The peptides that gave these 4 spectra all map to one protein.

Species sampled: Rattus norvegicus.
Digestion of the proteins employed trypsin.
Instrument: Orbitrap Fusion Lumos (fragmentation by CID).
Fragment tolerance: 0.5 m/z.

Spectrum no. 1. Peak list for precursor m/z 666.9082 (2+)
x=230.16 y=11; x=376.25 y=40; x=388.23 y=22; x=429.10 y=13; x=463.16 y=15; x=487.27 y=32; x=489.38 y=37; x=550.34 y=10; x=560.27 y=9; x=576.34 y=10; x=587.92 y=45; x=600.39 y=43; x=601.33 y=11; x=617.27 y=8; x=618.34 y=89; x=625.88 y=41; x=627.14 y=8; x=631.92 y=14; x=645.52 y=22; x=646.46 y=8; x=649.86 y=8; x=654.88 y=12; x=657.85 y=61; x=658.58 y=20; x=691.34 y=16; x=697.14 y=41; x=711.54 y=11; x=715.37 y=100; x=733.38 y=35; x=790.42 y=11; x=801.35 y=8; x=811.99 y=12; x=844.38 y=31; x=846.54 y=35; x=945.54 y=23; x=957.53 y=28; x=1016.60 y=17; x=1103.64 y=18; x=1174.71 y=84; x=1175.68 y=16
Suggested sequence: (tmt)-SAVLDELK(tmt), probability 0.99
Fragment matches: {"y(1)": 376.25, "b(2)": 388.23, "b(3)": 487.27, "y(2)": 489.38, "b(4)": 600.39, "y(3)": 618.34, "precursor-H2O++": 657.85, "b(5)": 715.37, "y(4)": 733.38, "b(6)": 844.38, "y(5)": 846.54, "y(6)": 945.54, "b(7)": 957.53, "y(7)": 1016.60}

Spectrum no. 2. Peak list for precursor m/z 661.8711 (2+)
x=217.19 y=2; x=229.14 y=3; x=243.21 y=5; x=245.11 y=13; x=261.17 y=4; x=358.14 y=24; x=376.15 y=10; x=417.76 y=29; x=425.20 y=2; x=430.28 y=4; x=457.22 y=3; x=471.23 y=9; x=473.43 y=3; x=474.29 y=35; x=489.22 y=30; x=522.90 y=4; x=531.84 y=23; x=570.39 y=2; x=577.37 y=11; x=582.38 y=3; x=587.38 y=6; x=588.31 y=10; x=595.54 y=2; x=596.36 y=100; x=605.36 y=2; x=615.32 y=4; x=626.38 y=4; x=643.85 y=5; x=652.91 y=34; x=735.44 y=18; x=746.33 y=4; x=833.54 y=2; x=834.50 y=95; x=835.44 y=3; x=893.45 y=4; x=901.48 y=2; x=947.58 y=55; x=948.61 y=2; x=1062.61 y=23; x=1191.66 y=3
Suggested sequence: (tmt)-SIFSAVLDEL, probability 0.99
Fragment matches: {"y(2)-H2O": 243.21, "y(2)": 261.17, "y(3)-H2O": 358.14, "y(3)": 376.15, "b(2)": 430.28, "y(4)-H2O": 471.23, "y(4)": 489.22, "y(5)-H2O": 570.39, "b(3)": 577.37, "y(5)": 588.31, "precursor-H2O++": 652.91, "b(5)": 735.44, "y(7)": 746.33, "b(6)": 834.50, "b(6) 13C": 835.44, "y(8)": 893.45, "b(7)": 947.58, "b(7) 13C": 948.61, "b(8)": 1062.61, "b(9)": 1191.66}

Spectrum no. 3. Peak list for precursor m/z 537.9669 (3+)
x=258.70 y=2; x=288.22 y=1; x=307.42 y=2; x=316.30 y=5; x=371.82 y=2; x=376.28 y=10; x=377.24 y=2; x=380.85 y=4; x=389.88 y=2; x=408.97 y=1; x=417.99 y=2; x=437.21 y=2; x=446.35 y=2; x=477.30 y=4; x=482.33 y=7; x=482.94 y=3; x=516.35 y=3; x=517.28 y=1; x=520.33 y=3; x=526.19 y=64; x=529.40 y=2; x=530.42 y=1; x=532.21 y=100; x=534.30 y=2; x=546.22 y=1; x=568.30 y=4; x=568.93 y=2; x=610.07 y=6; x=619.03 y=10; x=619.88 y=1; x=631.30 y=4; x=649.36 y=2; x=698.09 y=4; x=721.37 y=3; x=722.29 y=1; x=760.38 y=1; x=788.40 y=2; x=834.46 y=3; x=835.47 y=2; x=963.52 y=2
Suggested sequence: AQTAHIVLEDGTK(tmt), probability 0.99
Fragment matches: {"y(1)": 376.28, "y(1) 13C": 377.24, "b(8)++": 417.99, "y(2)": 477.30, "b(9)++": 482.33, "y(3)-H2O": 516.35, "precursor-H2O+++": 532.21, "b(11)++": 568.30, "b(12)++": 619.03, "y(4)-H2O": 631.30, "b(7)": 721.37, "b(7) 13C": 722.29, "b(8)": 834.46, "b(8) 13C": 835.47, "b(9)": 963.52}

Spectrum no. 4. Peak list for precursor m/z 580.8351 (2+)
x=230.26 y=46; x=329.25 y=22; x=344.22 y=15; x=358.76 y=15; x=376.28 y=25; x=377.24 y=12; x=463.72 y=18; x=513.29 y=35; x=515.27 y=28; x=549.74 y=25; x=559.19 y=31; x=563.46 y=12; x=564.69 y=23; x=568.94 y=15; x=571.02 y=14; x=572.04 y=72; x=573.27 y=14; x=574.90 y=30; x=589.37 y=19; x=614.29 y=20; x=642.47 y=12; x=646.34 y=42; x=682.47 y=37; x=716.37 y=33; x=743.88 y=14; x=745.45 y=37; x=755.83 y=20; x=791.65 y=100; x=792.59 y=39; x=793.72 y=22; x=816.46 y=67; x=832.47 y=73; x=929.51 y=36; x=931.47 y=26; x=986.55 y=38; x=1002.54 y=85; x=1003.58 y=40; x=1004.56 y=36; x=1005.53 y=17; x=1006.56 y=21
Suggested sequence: (tmt)-VGEVMAIGR, probability 0.99
Fragment matches: {"b(1)": 329.25, "b(3)": 515.27, "precursor-H2O++": 572.04, "b(4)": 614.29, "y(6)": 646.34, "b(5)": 745.45, "b(6)": 816.46, "y(8)": 832.47, "b(7)": 929.51, "b(8)": 986.55}

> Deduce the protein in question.
Carbamoyl-phosphate synthase [ammonia], mitochondrial (Cps1, P07756).

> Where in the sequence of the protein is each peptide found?
AQTAHIVLEDGTK (43-55), VGEVMAIGR (795-803), SIFSAVLDEL (1090-1099), SAVLDELK (1093-1100).

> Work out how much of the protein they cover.
33/1500 residues (2%).